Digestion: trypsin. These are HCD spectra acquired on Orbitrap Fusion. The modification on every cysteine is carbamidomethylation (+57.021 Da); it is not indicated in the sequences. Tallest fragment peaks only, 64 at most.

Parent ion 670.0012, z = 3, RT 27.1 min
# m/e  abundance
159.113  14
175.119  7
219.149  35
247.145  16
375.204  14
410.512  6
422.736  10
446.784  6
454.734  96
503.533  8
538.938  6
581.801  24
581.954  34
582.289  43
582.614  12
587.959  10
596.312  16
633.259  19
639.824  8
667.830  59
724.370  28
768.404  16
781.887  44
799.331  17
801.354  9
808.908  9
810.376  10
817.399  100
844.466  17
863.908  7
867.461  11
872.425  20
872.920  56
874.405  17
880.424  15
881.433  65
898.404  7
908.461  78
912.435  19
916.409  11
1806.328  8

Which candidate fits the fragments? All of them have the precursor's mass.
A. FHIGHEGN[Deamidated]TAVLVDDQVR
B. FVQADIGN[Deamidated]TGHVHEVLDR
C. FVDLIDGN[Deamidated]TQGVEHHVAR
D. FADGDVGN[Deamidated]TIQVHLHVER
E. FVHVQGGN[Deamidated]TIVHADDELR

B, peptide FVQADIGN[Deamidated]TGHVHEVLDR.

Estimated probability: 0.95
What each peak is:
175.12,y1
219.15,a2
247.15,b2
375.20,b3
581.80,y10++
587.96,y16+++
667.83,y12++
724.37,y13++
768.40,y6
781.89,y14++
817.40,y15++
867.46,y7
872.43,y16-H2O++
872.92,y16-NH3++
881.43,y16++